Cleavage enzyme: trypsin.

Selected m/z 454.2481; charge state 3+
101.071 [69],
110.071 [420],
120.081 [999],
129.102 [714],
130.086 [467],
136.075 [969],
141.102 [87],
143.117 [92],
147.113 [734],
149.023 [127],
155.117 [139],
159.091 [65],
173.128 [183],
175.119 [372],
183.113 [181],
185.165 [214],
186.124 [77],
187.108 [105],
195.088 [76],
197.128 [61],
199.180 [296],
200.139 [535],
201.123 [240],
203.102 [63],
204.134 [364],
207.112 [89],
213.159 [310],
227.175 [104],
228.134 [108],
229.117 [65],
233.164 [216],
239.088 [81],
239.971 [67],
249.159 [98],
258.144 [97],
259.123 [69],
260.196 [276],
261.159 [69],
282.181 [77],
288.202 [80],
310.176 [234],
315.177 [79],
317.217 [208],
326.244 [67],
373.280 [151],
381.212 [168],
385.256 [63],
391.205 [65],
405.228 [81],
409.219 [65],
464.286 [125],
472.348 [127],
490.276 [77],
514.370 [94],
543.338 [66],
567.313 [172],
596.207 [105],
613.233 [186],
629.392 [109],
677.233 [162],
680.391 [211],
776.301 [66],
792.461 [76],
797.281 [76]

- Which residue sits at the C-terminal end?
  It is lysine (K).

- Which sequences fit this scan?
    M(+15.99)NHYDVLVLIK: 99%

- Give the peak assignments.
  147.113 is y(1) | 260.196 is y(2) | 373.280 is y(3) | 472.348 is y(4) | 677.233 is b(5) | 776.301 is b(6) | 129.102 is y(1)-H2O | 130.086 is y(1)-NH3 | 613.233 is b(5)-CH4SO | 326.244 is int(LVL) | 110.071 is Imm-H | 136.075 is Imm-Y